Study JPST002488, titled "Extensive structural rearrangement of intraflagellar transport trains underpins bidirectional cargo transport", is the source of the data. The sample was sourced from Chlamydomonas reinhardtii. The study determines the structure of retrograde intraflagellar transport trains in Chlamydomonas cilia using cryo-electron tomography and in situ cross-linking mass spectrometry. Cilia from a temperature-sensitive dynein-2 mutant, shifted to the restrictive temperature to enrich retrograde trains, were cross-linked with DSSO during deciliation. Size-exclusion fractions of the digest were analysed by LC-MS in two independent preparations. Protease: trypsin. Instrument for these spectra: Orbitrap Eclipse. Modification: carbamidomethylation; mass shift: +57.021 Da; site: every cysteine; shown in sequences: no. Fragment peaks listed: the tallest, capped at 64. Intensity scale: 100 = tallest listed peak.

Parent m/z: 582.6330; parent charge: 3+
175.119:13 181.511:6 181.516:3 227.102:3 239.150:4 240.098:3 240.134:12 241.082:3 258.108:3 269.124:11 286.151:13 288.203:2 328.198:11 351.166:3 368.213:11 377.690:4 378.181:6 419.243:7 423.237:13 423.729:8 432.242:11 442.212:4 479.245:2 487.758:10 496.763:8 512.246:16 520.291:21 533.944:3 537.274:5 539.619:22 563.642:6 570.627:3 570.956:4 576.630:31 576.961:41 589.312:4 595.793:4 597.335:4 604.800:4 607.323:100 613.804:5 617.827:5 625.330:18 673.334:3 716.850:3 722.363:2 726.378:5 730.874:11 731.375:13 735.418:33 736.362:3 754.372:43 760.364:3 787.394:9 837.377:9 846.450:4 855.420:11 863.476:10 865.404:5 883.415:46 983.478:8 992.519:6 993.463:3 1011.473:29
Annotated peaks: 175.119 = y1 +R, 288.203 = y2 +L, 419.243 = y3 +M, 520.291 = y4 +T, 607.323 = y5 +S, 735.418 = y6 +K, 368.213 = y6²⁺, 863.476 = y7 +Q, 432.242 = y7²⁺, 992.519 = y8 +E, 496.763 = y8²⁺, 617.827 = y10²⁺ +LE, 730.874 = y12²⁺ +PE, 539.619 = y13³⁺ +R, 286.151 = b2 +ER, 512.246 = b4 +PE, 625.330 = b5 +L, 754.372 = b6 +E, 377.690 = b6²⁺, 883.415 = b7 +E, 442.212 = b7²⁺, 1011.473 = b8 +Q, 613.804 = b10²⁺ +KS, 589.312 = y5-H2O, 846.450 = y7-NH3, 423.237 = y7-H2O²⁺, 423.729 = y7-NH3²⁺, 487.758 = y8-H2O²⁺, 722.363 = y12-NH3²⁺, 269.124 = b2-NH3, 736.362 = b6-H2O, 865.404 = b7-H2O, 993.463 = b8-H2O, 604.800 = b10-H2O²⁺, 597.335 = a5, 726.378 = a6, 855.420 = a7, 983.478 = a8, 576.630 = p-H2O³⁺, 576.961 = p-NH3³⁺, 227.102 = int. PE, 240.098 = int. EQ-H2O, 258.108 = int. EQ, 731.375 = y12²⁺ iso1
Proposed peptides: {"ERPELEEQKSTMLR": "99%"}
Modifications: none
Calculated monoisotopic mass: 1744.8778 Da
Precursor error: -0.4 ppm
Intensity explained: 86%
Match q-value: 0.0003
Neutral mass: 1744.877 Da